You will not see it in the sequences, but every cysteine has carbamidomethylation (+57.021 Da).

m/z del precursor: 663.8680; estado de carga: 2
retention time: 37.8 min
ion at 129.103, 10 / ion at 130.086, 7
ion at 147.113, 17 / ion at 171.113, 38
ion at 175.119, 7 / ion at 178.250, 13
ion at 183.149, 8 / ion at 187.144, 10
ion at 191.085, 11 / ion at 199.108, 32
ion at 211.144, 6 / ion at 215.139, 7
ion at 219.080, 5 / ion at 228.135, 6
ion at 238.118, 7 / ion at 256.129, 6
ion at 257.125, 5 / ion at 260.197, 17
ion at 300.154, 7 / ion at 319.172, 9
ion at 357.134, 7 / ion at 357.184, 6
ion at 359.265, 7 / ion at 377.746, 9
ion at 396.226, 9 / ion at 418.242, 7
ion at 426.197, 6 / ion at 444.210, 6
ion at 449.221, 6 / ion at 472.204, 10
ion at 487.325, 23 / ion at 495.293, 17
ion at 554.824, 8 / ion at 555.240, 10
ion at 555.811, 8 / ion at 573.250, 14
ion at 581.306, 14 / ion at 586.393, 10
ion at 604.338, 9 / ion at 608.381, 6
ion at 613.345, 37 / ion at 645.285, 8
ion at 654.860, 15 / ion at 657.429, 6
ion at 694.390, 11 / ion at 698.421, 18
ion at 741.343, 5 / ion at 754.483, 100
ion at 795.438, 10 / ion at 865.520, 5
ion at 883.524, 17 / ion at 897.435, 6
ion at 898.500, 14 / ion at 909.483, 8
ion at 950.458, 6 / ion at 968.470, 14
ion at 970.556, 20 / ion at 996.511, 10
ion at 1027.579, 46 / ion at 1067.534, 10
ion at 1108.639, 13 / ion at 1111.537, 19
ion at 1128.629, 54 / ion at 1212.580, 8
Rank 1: TPTGSEPAVGAVIK (confidence 0.99)
Formula: C58H99N15O20
Calculated mass: 1325.7191 Da
Error: +1.8 ppm
Explained intensity: 71%
Bonds covered: 13 of 13
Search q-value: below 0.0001
Labelled peaks:
ion at 129.103, 10 y1-H2O / ion at 130.086, 7 y1-NH3
ion at 147.113, 17 y1 / ion at 171.113, 38 a2
ion at 175.119, 7 unassigned / ion at 178.250, 13 unassigned
ion at 183.149, 8 unassigned / ion at 187.144, 10 unassigned
ion at 191.085, 11 unassigned / ion at 199.108, 32 b2
ion at 211.144, 6 unassigned / ion at 215.139, 7 unassigned
ion at 219.080, 5 unassigned / ion at 228.135, 6 internal-AVG
ion at 238.118, 7 internal-PTG-H2O / ion at 256.129, 6 internal-PTG
ion at 257.125, 5 unassigned / ion at 260.197, 17 y2
ion at 300.154, 7 b3 / ion at 319.172, 9 unassigned
ion at 357.134, 7 unassigned / ion at 357.184, 6 unassigned
ion at 359.265, 7 y3 / ion at 377.746, 9 y8++
ion at 396.226, 9 internal-PAVGA / ion at 418.242, 7 unassigned
ion at 426.197, 6 b5-H2O / ion at 444.210, 6 b5
ion at 449.221, 6 unassigned / ion at 472.204, 10 internal-PTGSE
ion at 487.325, 23 y5 / ion at 495.293, 17 internal-PAVGAV
ion at 554.824, 8 unassigned / ion at 555.240, 10 b6-H2O
ion at 555.811, 8 y12-H2O++ / ion at 573.250, 14 b6
ion at 581.306, 14 unassigned / ion at 586.393, 10 y6
ion at 604.338, 9 y13-H2O++ / ion at 608.381, 6 unassigned
ion at 613.345, 37 y13++ / ion at 645.285, 8 unassigned
ion at 654.860, 15 precursor-H2O++ / ion at 657.429, 6 y7
ion at 694.390, 11 unassigned / ion at 698.421, 18 unassigned
ion at 741.343, 5 b8 / ion at 754.483, 100 y8
ion at 795.438, 10 unassigned / ion at 865.520, 5 y9-H2O
ion at 883.524, 17 y9 / ion at 897.435, 6 b10
ion at 898.500, 14 unassigned / ion at 909.483, 8 unassigned
ion at 950.458, 6 b11-H2O / ion at 968.470, 14 b11
ion at 970.556, 20 y10 / ion at 996.511, 10 unassigned
ion at 1027.579, 46 y11 / ion at 1067.534, 10 b12
ion at 1108.639, 13 unassigned / ion at 1111.537, 19 unassigned
ion at 1128.629, 54 y12 / ion at 1212.580, 8 unassigned

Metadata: Sample: Moorella thermoacetica ATCC 39073. enzyme=trypsin. Tandem mass spectra were obtained on Orbitrap Fusion Lumos by means of HCD fragmentation.